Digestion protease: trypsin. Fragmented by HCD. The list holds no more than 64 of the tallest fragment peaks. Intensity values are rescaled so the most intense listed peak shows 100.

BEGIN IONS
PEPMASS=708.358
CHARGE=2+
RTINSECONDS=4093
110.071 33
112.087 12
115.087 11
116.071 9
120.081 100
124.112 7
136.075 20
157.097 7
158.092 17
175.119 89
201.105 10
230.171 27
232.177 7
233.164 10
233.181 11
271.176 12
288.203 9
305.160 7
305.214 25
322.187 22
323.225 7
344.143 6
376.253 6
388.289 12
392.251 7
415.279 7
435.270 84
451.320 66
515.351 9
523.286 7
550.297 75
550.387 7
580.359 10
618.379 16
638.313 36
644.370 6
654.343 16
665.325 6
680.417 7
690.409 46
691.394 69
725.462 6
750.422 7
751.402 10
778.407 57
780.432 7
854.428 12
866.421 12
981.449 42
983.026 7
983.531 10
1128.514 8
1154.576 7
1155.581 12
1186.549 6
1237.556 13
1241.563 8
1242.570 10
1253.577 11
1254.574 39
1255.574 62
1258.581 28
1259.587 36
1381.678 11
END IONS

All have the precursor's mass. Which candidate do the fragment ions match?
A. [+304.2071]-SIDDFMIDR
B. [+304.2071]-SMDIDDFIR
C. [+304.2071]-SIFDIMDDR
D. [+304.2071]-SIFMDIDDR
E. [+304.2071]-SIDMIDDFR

Choice B, [+304.2071]-SMDIDDFIR.

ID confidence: confident
Peak identities: y1 = 175.12 | y2 = 288.20 | y3 = 435.27 | y4 = 550.30 | y5 = 665.33 | y6 = 778.41 | b2 = 523.29 | b3 = 638.31 | b4 = 751.40 | b5 = 866.42 | b6 = 981.45 | b7 = 1128.51 | y1-17 = 158.09 | y2-17 = 271.18 | int(DID) = 344.14 | imm. R-17 = 112.09 | imm. F = 120.08 | tag ion = 305.21